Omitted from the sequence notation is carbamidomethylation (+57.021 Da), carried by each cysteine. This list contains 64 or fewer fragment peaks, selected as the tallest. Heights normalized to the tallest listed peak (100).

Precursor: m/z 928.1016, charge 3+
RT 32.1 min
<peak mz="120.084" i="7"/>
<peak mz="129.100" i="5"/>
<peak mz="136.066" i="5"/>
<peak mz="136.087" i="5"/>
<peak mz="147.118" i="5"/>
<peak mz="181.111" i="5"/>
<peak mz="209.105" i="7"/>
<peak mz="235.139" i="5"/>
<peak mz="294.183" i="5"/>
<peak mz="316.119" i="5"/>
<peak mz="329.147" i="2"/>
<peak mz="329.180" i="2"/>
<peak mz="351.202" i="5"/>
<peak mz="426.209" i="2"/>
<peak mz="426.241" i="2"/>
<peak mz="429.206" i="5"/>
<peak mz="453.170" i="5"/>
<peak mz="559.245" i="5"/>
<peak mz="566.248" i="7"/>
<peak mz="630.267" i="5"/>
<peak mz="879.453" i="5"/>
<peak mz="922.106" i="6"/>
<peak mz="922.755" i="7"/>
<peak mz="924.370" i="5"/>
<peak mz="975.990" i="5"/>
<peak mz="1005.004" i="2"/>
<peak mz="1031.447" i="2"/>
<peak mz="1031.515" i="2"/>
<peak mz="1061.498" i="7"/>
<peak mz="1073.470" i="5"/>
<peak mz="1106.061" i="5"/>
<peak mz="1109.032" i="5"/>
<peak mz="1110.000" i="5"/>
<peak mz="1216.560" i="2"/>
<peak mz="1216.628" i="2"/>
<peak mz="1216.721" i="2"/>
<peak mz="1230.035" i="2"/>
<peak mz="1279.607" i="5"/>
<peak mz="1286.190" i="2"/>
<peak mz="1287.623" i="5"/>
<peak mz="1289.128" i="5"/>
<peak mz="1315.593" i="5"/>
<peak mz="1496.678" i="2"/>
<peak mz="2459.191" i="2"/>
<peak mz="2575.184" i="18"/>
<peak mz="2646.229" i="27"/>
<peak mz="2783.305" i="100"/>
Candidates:
* HADELNSAIVFDRDFNYNYFGFK 90%
Monoisotopic mass: 2781.2823 Da; Share of listed intensity explained: 20%; Bonds covered: 7 of 22; Neutral mass: 2781.283 Da
Fragment assignments:
| m/z | ion |
|---|---|
| 120.084 | immonium F |
| 181.111 | a2 |
| 209.105 | b2 |
| 294.183 | y2 |
| 351.202 | y3 |
| 453.170 | b4 |
| 566.248 | b5 |
| 922.106 | precursor-H2O^3+ |
| 1061.498 | b18^2+ |
| 1109.032 | y18^2+ |
| 1216.560 | b20^2+ |
| 1287.623 | y21^2+ |
| 2459.191 | y20 |

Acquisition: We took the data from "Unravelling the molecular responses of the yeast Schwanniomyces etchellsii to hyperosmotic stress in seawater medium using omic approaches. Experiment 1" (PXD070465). Experimental condition: organism: Schwanniomyces etchellsii; strain: CECT 11406; material: yeast cells. The protease used was trypsin. Mass spectrometer: TripleTOF 6600+.